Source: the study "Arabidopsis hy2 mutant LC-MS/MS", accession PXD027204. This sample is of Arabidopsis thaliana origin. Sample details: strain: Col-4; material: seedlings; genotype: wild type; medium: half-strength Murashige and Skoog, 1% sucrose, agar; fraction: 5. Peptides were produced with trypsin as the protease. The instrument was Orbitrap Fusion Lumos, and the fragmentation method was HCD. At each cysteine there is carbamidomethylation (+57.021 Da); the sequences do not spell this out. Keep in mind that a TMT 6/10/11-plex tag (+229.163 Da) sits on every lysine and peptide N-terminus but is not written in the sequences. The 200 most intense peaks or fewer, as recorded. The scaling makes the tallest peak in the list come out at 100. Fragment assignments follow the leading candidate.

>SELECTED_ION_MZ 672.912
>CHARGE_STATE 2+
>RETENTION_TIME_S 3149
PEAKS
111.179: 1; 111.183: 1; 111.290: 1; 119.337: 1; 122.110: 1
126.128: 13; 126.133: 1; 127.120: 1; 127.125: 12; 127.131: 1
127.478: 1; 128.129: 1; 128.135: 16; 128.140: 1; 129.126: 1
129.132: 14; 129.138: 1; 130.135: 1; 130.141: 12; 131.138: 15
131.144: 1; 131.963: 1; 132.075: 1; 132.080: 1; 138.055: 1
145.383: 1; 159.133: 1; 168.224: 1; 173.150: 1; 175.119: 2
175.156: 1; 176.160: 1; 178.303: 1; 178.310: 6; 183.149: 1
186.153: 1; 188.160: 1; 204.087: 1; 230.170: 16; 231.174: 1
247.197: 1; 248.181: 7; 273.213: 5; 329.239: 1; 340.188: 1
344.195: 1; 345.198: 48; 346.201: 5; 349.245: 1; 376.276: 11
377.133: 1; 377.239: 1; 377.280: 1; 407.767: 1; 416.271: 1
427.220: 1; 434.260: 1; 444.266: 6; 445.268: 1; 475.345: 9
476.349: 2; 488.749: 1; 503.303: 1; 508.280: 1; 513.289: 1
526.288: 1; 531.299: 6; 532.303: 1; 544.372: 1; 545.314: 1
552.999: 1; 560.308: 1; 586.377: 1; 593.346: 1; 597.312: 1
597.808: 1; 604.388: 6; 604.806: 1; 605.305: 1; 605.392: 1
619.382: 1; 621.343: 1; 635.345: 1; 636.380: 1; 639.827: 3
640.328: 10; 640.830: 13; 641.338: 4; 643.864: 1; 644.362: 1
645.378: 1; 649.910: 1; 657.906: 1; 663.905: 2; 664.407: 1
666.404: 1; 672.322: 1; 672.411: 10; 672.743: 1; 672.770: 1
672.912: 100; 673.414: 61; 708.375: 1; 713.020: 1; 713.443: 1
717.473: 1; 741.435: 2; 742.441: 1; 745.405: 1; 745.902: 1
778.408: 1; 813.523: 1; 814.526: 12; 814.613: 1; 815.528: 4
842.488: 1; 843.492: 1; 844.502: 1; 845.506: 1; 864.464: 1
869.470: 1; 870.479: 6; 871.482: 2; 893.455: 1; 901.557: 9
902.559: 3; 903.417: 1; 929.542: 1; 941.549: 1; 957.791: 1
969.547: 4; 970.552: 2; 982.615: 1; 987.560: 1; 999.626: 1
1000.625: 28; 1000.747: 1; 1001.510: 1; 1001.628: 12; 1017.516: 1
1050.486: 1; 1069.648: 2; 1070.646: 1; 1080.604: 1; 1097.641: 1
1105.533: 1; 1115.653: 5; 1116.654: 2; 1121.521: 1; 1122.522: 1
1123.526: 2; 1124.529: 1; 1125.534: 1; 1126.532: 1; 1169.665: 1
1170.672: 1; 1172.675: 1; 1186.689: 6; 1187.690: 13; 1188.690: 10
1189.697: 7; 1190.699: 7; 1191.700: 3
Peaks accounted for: y1 at 376.276; y2 at 475.345; y3 at 604.388; y4 at 717.473; y5 at 814.526; y5++ at 407.767; y6 at 901.557; y7 at 1000.625; b1 at 345.198; b2 at 444.266; b3 at 531.299; b5 at 741.435; b6 at 870.479; b7 at 969.547; y3-H2O at 586.377; y7-H2O at 982.615; b3-H2O at 513.289; a2 at 416.271; a3 at 503.303; a5 at 713.443; a6 at 842.488; a7 at 941.549; precursor-H2O++ at 663.905; precursor++ at 672.912; int. PIE at 340.188; int. SPIE at 427.220; whole tag at 230.170; reporter ion at 126.128; reporter ion at 126.133; reporter ion at 127.120; reporter ion at 127.125; reporter ion at 127.131; reporter ion at 128.129; reporter ion at 128.135; reporter ion at 128.140; reporter ion at 129.126; reporter ion at 129.132; reporter ion at 129.138; reporter ion at 130.135; reporter ion at 130.141; reporter ion at 131.138; reporter ion at 131.144; whole tag 13C at 231.174; b1 13C at 346.201; y1 13C at 377.280; b2 13C at 445.268; y2 13C at 476.349; b3 13C at 532.303; y3 13C at 605.392; precursor-H2O++ 13C at 664.407; precursor++ 13C at 673.414; b5 13C at 742.441; y5 13C at 815.528; a6 13C at 843.492; a6 13C2 at 844.502; b6 13C at 871.482; y6 13C at 902.559; b7 13C at 970.552; y7 13C at 1001.628
Sequences that fit:
1. N[Deamidated]VSPIEVK (0.99)
Mods: deamidation on N1 | Share of listed intensity explained: 73% | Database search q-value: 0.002 | Stretches of unproven order: none